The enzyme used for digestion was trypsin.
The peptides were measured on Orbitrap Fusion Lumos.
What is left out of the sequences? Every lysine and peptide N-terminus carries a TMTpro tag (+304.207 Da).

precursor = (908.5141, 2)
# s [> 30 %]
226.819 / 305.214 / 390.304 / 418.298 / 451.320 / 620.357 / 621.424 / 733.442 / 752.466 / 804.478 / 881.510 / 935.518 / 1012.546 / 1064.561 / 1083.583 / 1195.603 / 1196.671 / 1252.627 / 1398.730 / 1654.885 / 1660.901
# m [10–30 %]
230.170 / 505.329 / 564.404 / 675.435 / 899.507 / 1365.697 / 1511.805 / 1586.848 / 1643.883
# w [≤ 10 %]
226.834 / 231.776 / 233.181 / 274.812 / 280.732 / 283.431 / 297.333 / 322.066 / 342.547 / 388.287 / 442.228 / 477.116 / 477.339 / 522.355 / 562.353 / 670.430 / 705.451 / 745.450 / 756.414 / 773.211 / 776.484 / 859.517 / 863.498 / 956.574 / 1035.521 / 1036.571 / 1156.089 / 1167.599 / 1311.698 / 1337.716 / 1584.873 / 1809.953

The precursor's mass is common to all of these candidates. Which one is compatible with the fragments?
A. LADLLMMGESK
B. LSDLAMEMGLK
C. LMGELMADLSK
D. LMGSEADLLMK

B fits best. Matched fragment ions of the b and y series: 4 for A, 20 for B, 4 for C and 4 for D.

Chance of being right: 99%
Peak labels: 305.214 intact tag | 390.304 a1 | 418.298 b1 | 451.320 y1 | 477.339 a2 | 505.329 b2 | 564.404 y2 | 620.357 b3 | 621.424 y3 | 705.451 a4 | 733.442 b4 | 752.466 y4 | 776.484 a5 | 804.478 b5 | 863.498 y5-H2O | 881.510 y5 | 899.507 prec-H2O(2+) | 935.518 b6 | 1012.546 y6 | 1036.571 a7 | 1064.561 b7 | 1083.583 y7 | 1195.603 b8 | 1196.671 y8 | 1252.627 b9 | 1311.698 y9 | 1337.716 a10 | 1365.697 b10 | 1398.730 y10